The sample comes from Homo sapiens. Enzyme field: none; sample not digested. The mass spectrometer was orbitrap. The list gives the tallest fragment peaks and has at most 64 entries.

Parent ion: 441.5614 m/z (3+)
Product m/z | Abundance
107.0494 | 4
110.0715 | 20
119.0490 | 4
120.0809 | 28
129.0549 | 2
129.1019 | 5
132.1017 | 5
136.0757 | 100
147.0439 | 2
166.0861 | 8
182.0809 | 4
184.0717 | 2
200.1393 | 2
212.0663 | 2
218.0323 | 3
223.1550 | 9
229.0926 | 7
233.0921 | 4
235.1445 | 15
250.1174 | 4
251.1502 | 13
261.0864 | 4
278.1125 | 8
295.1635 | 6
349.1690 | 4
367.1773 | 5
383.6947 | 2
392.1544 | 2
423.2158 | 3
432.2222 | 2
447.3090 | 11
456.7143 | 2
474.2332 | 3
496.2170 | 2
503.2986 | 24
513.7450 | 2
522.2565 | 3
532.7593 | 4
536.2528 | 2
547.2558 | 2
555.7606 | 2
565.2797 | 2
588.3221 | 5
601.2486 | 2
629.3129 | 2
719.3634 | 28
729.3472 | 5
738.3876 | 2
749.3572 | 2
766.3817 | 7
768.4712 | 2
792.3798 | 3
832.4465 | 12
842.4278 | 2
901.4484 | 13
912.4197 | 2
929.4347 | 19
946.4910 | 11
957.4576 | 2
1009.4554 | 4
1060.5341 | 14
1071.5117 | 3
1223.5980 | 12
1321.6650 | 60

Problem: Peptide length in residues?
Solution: Peptide length = 10 residues.

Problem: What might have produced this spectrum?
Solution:
1) VYNNIMRHYL: almost certain

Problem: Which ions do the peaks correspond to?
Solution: 132.1017 -> y1; 295.1635 -> y2; 432.2222 -> y3; 588.3221 -> y4; 719.3634 -> y5; 832.4465 -> y6; 946.4910 -> y7; 1060.5341 -> y8; 1223.5980 -> y9; 522.2565 -> y8-NH3 2+; 235.1445 -> a2; 229.0926 -> int(NN); 250.1174 -> int(YN-CO); 278.1125 -> int(YN); 392.1544 -> int(YNN); 110.0715 -> immonium H; 136.0757 -> immonium Y

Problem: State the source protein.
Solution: Interferon-induced helicase C domain-containing protein 1 (IFIH1, Q9BYX4), residues 453 to 462.

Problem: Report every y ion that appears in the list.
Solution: y1, y2, y3, y4, y5, y6, y7, y8 and y9.

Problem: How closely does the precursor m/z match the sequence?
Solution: By calculation the m/z is 441.5607, which means an error of +1.7 ppm.